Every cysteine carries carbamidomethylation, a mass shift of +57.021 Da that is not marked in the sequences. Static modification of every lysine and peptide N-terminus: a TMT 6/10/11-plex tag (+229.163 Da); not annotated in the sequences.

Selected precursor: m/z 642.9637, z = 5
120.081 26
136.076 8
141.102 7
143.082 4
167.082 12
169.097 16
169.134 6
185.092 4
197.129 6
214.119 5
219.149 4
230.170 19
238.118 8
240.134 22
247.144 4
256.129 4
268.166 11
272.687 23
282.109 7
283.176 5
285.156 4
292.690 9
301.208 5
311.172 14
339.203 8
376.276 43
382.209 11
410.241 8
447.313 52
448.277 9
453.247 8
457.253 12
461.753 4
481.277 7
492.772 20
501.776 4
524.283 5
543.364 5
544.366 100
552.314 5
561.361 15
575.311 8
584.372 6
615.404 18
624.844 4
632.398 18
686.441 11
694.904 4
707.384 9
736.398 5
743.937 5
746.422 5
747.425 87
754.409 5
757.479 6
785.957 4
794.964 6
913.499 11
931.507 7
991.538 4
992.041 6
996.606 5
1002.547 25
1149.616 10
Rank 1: AFLADPSAFVAAAPVAAATTAAPAAAAAPAK
Estimated probability: 0.99
Modifications: only the fixed ones
Theoretical neutral mass: 3209.7854 Da
Precursor error: -1.0 ppm
Cleavages seen: 15 of 30
Organism: Homo sapiens
Residues the ladder does not order: P6-S7, V10-A22, P23-A25
Peak identities: y1 = 376.276; y2 = 447.313; y3 = 544.366; y3^2+ = 272.687; y4 = 615.404; y5 = 686.441; y6 = 757.479; y9 = 996.606; b1 = 301.208; b2 = 448.277; b3 = 561.361; b4 = 632.398; b5 = 747.425; b7 = 931.507; b8 = 1002.547; b9 = 1149.616; b7-H2O = 913.499; int(AP-CO) = 141.102; int(AA) = 143.082; int(PS-H2O) = 167.082; int(AP) = 169.097; int(PV-CO) = 169.134; int(PS) = 185.092; int(PV) = 197.129; int(AAA) = 214.119; int(FV-CO) = 219.149; int(PSA-H2O) = 238.118; int(AAP) = 240.134; int(FV) = 247.144; int(PSA) = 256.129; int(APV) = 268.166; int(AAAA) = 285.156; int(AAAP) = 311.172; int(AAPV) = 339.203; int(PAAAA) = 382.209; int(PVAAA) = 410.241; int(PAAAAA) = 453.247; imm F = 120.081; tag ion = 230.170

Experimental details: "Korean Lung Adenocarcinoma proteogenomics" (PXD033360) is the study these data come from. Sample from Homo sapiens. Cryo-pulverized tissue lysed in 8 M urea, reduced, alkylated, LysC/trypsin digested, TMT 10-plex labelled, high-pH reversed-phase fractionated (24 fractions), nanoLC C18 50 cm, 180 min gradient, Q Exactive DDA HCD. The sample: material: lung tissue; clinical group: never-smoker lung adenocarcinoma without EGFR or ALK alteration; extract: tryptic peptides, high-pH reversed-phase fraction, global proteome; fraction: 23. enzyme=trypsin. For these measurements the instrument was Q Exactive and fragmentation was done by HCD.